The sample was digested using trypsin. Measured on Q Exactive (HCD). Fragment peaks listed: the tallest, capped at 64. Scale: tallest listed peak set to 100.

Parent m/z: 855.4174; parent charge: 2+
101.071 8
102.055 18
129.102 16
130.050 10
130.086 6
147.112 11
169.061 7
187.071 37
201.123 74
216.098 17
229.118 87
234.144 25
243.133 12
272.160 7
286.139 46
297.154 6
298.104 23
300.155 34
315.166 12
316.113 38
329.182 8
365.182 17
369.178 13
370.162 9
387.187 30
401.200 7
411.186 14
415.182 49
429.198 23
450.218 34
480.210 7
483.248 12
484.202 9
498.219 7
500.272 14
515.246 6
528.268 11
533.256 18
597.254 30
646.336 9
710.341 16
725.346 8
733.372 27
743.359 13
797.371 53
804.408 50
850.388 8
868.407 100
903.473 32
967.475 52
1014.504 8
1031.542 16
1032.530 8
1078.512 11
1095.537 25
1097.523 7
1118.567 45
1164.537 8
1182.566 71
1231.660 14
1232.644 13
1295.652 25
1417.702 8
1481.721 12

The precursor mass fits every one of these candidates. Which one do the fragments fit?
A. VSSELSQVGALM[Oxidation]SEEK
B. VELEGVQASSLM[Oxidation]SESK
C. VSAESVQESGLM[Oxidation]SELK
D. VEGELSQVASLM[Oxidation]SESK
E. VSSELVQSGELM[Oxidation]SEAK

Candidate D. Ion matches (b and y): 1 for A, 10 for B, 2 for C, 17 for D and 1 for E.

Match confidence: high
Labelled peaks: y8 at 868.407; b2 at 229.118; a2 at 201.123; y11 at 1182.566; y7 at 797.371; y9 at 967.475; y8-CH4SO at 804.408; b4 at 415.182; b3 at 286.139; y11-CH4SO at 1118.567; int(EGE) at 316.113; int(EG) at 187.071; y4 at 450.218; int(GEL) at 300.155; y9-CH4SO at 903.473; y5 at 597.254; a4 at 387.187; y7-CH4SO at 733.372; y2 at 234.144; y10 at 1095.537; y12 at 1295.652; int(EGE-H2O) at 298.104; int(EGEL) at 429.198; y5-CH4SO at 533.256; imm(E) at 102.055; int(SQ) at 216.098; y10-CH4SO at 1031.542; y1-H2O at 129.102; y6 at 710.341; y12-CH4SO at 1231.660; a5 at 500.272; b7 at 743.359; y14 at 1481.721; int(SQV) at 315.166; int(EL) at 243.133; y10-NH3 at 1078.512; b5 at 528.268; y1 at 147.112; y6-CH4SO at 646.336; y8-H2O at 850.388; b7-H2O at 725.346; imm(Q) at 101.071; int(LSQ) at 329.182; int(EG-H2O) at 169.061; int(ASL) at 272.160; y1-NH3 at 130.086; int(SQV-H2O) at 297.154